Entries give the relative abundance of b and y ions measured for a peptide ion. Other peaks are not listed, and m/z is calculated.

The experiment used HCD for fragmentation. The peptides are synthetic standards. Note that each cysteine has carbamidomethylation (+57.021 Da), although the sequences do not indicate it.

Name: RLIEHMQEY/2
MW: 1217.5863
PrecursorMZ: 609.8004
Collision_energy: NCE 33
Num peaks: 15
182.081 27 y1
270.192 4 b2
311.124 2 y2
325.193 81 b5^2
383.277 9 b3
390.713 22 b6^2
439.182 6 y3
454.742 80 b7^2
512.319 59 b4
519.263 53 b8^2
649.378 100 b5
707.282 4 y5
780.419 56 b6
908.477 14 b7
1037.520 2 b8

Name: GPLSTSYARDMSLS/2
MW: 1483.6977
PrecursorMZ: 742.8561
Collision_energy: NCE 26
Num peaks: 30
106.050 3 y1
155.081 81 b2
219.134 27 y2
268.166 51 b3
306.166 8 y3
355.198 32 b4
437.206 3 y4
456.245 13 b5
524.757 8 b10^2
543.277 8 b6
590.277 10 b11^2
609.277 3 y11^2
633.793 44 b12^2
665.819 2 y12^2
690.335 41 b13^2
706.341 5 b7
708.334 21 y6
714.345 16 y13^2
777.378 3 b8
779.372 38 y7
933.479 11 b9
942.435 40 y8
1029.467 73 y9
1048.506 8 b10
1130.515 59 y10
1179.546 22 b11
1217.547 100 y11
1266.578 35 b12
1330.631 19 y12
1379.662 3 b13

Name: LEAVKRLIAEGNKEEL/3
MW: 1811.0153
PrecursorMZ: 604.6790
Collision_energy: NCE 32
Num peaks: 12
243.134 100 b2
314.171 64 b3
413.239 11 b4
541.334 9 b5
636.351 49 y11^2
700.399 79 y12^2
749.933 27 y13^2
776.446 2 b14^2
785.452 78 y14^2
840.968 5 b15^2
849.973 29 y15^2
1271.695 12 y11

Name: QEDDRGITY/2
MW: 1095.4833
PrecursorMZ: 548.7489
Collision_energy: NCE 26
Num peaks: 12
182.081 100 y1
258.108 5 b2
283.129 49 y2
407.688 2 b7^2
458.212 21 b8^2
609.336 2 y5
701.285 1 b6
724.362 4 y6
814.369 14 b7
839.389 16 y7
915.417 27 b8
968.432 5 y8

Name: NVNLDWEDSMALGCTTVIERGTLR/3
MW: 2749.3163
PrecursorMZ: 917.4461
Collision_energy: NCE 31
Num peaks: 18
175.119 15 y1
214.119 49 b2
288.203 6 y2
328.162 30 b3
441.246 6 b4
446.272 4 y4
556.273 6 b5
602.373 8 y5
681.862 22 y12^2
773.922 16 y14^2
839.442 11 y15^2
882.958 69 y16^2
940.472 51 y17^2
1004.993 59 y18^2
1098.033 100 y19^2
1155.546 94 y20^2
1212.088 43 y21^2
1269.110 65 y22^2

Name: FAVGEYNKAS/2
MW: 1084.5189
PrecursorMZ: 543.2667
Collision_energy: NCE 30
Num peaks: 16
106.050 14 y1
177.087 5 y2
219.113 100 b2
305.182 9 y3
318.181 8 b3
375.203 3 b4
419.225 9 y4
434.214 11 y8^2
504.245 2 b5
582.288 15 y5
711.331 11 y6
768.352 63 y7
867.421 36 y8
909.446 2 b8
938.458 10 y9
980.484 2 b9

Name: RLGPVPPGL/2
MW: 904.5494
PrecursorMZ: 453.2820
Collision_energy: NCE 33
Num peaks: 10
132.102 3 y1
212.637 2 b4^2
286.176 30 y3
310.698 1 b6^2
327.214 6 b3
383.229 66 y4
424.267 5 b4
523.335 100 b5
620.388 3 b6
774.462 7 b8

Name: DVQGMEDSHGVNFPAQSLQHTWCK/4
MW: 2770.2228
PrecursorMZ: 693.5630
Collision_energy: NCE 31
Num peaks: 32
147.113 41 y1
215.103 79 b2
287.134 5 y6^3
307.143 44 y2
343.161 18 b3
366.168 13 y5^2
400.183 8 b4
430.198 10 y6^2
486.740 10 y7^2
493.223 23 y3
528.706 5 b10^2
530.256 15 y8^2
594.270 44 y4
629.803 15 y10^2
666.320 21 y17^3
678.330 100 y11^2
704.662 5 y18^3
731.329 44 y5
747.676 8 y19^3
808.886 10 y13^2
810.364 46 y21^3
858.420 8 y14^2
859.388 31 y6
886.930 13 y15^2
955.460 15 y16^2
972.472 21 y7
1056.489 8 y18^2
1059.504 54 y8
1121.011 5 y19^2
1187.563 15 y9
1258.600 18 y10
1355.652 28 y11

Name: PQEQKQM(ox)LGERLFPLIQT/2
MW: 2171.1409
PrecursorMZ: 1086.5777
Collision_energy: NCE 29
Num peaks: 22
226.119 31 b2
248.124 19 y2
355.161 25 b3
483.220 19 b4
571.345 81 y5
611.315 31 b5
718.413 12 y6
739.373 12 b6
801.409 44 b13^2
849.935 19 b14^2
906.477 62 b15^2
909.501 6 y15^2
963.019 100 b16^2
974.022 6 y16^2
987.599 12 y8
999.493 19 b8
1027.049 88 b17^2
1173.663 38 y10
1286.747 19 y11
1433.782 12 y12
1561.841 19 y13
1601.810 44 b13